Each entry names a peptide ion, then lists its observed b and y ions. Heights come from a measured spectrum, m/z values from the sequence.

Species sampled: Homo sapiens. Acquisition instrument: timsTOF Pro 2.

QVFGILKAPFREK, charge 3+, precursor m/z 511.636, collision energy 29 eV
338.692; 14.03 (y5^2)
374.211; 32.32 (y6^2)
432.224; 12.81 (b4)
432.257; 41.46 (y3)
438.259; 12.19 (y7^2)
494.801; 56.69 (y8^2)
551.343; 7.32 (y9^2)
579.325; 33.54 (y4)
579.853; 14.64 (y10^2)
653.388; 27.44 (y11^2)
658.392; 8.54 (b6)
676.378; 100.00 (y5)
693.898; 25.00 (b12^2)
702.922; 12.81 (y12^2)
747.415; 45.73 (y6)
857.524; 7.32 (b8)
875.510; 31.71 (y7)

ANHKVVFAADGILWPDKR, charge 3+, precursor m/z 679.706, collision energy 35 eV
303.214; 33.81 (y2)
323.146; 32.37 (b3)
351.190; 23.80 (y5^2)
407.732; 39.04 (y6^2)
434.245; 9.52 (b8^2)
451.241; 16.66 (b4)
469.764; 46.66 (b9^2)
492.785; 5.24 (y8^2)
515.294; 100.00 (y4)
527.277; 12.38 (b10^2)
550.298; 15.71 (y9^2)
550.310; 20.95 (b5)
555.788; 30.47 (b11^2)
612.330; 11.90 (b12^2)
649.378; 19.52 (b6)
694.870; 22.85 (y12^2)
701.373; 26.66 (y5)
796.446; 12.85 (b7)
814.457; 33.81 (y6)
867.484; 17.14 (b8)
926.515; 4.76 (y16^2)
927.541; 5.71 (y7)
938.521; 18.09 (b9)
984.562; 12.85 (y8)
1053.548; 6.19 (b10)
1099.589; 4.76 (y9)
1110.569; 15.71 (b11)
1170.627; 10.95 (y10)
1223.653; 5.24 (b12)
1241.664; 4.76 (y11)
1336.737; 16.19 (b13)

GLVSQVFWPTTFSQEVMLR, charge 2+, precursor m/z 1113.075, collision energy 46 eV
288.203; 14.09 (y2)
485.272; 71.83 (b5)
584.340; 35.21 (b6)
731.409; 100.00 (b7)
862.445; 14.09 (y7)
917.488; 57.76 (b8)
1115.588; 35.21 (b10)
1216.636; 14.09 (b11)
1308.662; 14.09 (y11)
1494.741; 47.88 (y12)
1641.809; 29.57 (y13)

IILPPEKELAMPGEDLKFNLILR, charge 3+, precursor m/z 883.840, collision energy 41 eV
227.175; 52.54 (b2)
288.203; 15.33 (y2)
340.259; 8.03 (b3)
401.287; 22.63 (y3)
437.312; 23.35 (b4)
452.292; 29.93 (y7^2)
508.834; 29.20 (y8^2)
514.371; 51.07 (y4)
566.348; 56.20 (y9^2)
628.414; 28.47 (y5)
630.869; 8.03 (y10^2)
659.380; 16.78 (y11^2)
707.906; 51.81 (y12^2)
773.427; 54.74 (y13^2)
775.482; 16.06 (y6)
903.577; 27.00 (y7)
930.008; 8.03 (y16^2)
1011.553; 20.43 (b18^2)
1033.629; 39.40 (b9)
1058.577; 78.12 (y18^2)
1104.666; 8.03 (b10)
1107.104; 37.23 (y19^2)
1131.688; 7.30 (y9)
1155.630; 100.00 (y20^2)
1212.172; 9.49 (y21^2)
1235.707; 8.03 (b11)
1260.731; 16.78 (y10)
1268.714; 7.30 (y22^2)
1317.753; 7.30 (y11)
1414.805; 51.07 (y12)
1545.846; 8.03 (y13)
1616.883; 18.98 (y14)
1633.851; 16.06 (b15)

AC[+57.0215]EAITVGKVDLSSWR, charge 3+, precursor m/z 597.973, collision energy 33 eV
232.075; 43.63 (b2)
361.118; 41.48 (b3)
361.198; 80.86 (y2)
432.155; 26.59 (b4)
495.772; 44.68 (y8^2)
524.283; 24.46 (y9^2)
535.262; 53.17 (y4)
573.817; 100.00 (y10^2)
648.346; 68.07 (y5)
680.883; 41.48 (y12^2)
763.373; 42.55 (y6)
780.923; 11.70 (y14^2)
862.442; 51.07 (y7)
1047.558; 26.59 (y9)
1146.627; 11.70 (y10)
1247.674; 53.17 (y11)

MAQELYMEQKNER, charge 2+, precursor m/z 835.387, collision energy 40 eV
304.162; 64.99 (y2)
331.143; 28.76 (b3)
418.204; 76.27 (y3)
460.186; 100.00 (b4)
546.299; 35.01 (y4)
573.270; 75.00 (b5)
674.358; 79.98 (y5)
736.333; 56.25 (b6)
803.401; 89.99 (y6)
867.374; 79.98 (b7)
934.441; 64.99 (y7)
1097.504; 97.51 (y8)
1210.589; 48.75 (y9)
1252.570; 30.00 (b10)
1339.631; 33.74 (y10)
1467.690; 15.00 (y11)
1495.656; 25.00 (b12)
1538.727; 36.25 (y12)

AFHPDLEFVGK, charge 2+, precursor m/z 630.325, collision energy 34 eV
204.134; 20.15 (y2)
303.203; 50.00 (y3)
356.172; 100.00 (b3)
450.271; 42.53 (y4)
453.224; 27.61 (b4)
568.251; 41.04 (b5)
579.314; 32.08 (y5)
681.336; 16.42 (b6)
692.398; 39.55 (y6)
807.425; 7.46 (y7)
810.378; 15.67 (b7)
904.477; 33.59 (y8)
957.446; 8.21 (b8)
1041.536; 32.08 (y9)
1056.515; 33.59 (b9)

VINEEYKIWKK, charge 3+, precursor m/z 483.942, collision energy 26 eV
275.208; 26.54 (y2)
327.203; 40.82 (b3)
461.287; 47.95 (y3)
562.311; 42.85 (y8^2)
574.371; 51.03 (y4)
619.332; 59.18 (y9^2)
675.874; 100.00 (y10^2)
702.466; 10.21 (y5)
865.529; 50.00 (y6)
994.572; 22.45 (y7)
1123.615; 12.24 (y8)

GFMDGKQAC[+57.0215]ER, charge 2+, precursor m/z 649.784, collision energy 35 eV
205.097; 45.39 (b2)
304.162; 26.05 (y2)
451.165; 20.17 (b4)
464.192; 51.27 (y3)
508.186; 36.96 (b5)
535.229; 100.00 (y4)
663.288; 95.80 (y5)
764.340; 19.32 (b7)
791.383; 25.22 (y6)
848.404; 44.53 (y7)
963.431; 77.29 (y8)
1094.472; 17.65 (y9)
1124.450; 42.02 (b10)

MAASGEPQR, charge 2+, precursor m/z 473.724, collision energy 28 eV
303.178; 42.16 (y2)
400.230; 100.00 (y3)
418.175; 43.38 (b5)
529.273; 81.93 (y4)
744.363; 62.65 (y7)
815.401; 74.71 (y8)

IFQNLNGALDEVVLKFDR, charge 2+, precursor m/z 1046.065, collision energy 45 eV
261.160; 49.17 (b2)
503.261; 95.07 (b4)
565.309; 65.58 (y4)
616.345; 36.06 (b5)
678.393; 37.70 (y5)
858.447; 77.05 (b8)
1005.573; 57.37 (y8)
1086.558; 36.06 (b10)
1120.600; 100.00 (y9)
1304.721; 16.39 (y11)
1361.742; 60.64 (y12)
1475.785; 77.05 (y13)

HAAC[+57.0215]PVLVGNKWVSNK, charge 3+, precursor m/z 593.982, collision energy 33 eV
209.103; 52.34 (b2)
269.116; 24.83 (b5^2)
280.140; 26.17 (b3)
348.188; 19.46 (y3)
440.171; 42.29 (b4)
447.256; 24.16 (y4)
572.827; 36.91 (y10^2)
633.336; 14.10 (y5)
636.292; 100.00 (b6)
749.376; 29.54 (b7)
761.430; 15.44 (y6)
848.445; 28.20 (b8)
875.473; 8.72 (y7)
932.495; 6.71 (y8)
1031.563; 16.77 (y9)
1340.769; 32.23 (y12)

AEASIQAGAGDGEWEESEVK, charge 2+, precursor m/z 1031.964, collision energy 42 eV
246.181; 12.77 (y2)
272.124; 30.86 (b3)
359.156; 63.82 (b4)
375.224; 53.17 (y3)
462.256; 100.00 (y4)
472.240; 42.55 (b5)
591.298; 57.47 (y5)
600.299; 36.18 (b6)
671.336; 60.64 (b7)
720.341; 10.64 (y6)
728.357; 50.00 (b8)
799.394; 32.98 (b9)
856.416; 23.40 (b10)
906.420; 35.11 (y7)
971.443; 42.55 (b11)
1035.463; 58.50 (y8)
1092.484; 27.66 (y9)
1207.511; 24.46 (y10)
1264.533; 60.64 (y11)
1335.570; 53.17 (y12)
1392.591; 50.00 (y13)
1463.629; 41.48 (y14)
1472.629; 10.64 (b15)
1591.687; 41.48 (y15)

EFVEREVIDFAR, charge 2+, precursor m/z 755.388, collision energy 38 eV
175.119; 100.00 (y1)
277.118; 79.64 (b2)
393.224; 48.14 (y3)
621.336; 40.75 (y5)
661.330; 18.52 (b5)
720.404; 20.37 (y6)
849.446; 53.71 (y7)
1002.525; 48.14 (b8)
1117.552; 72.22 (b9)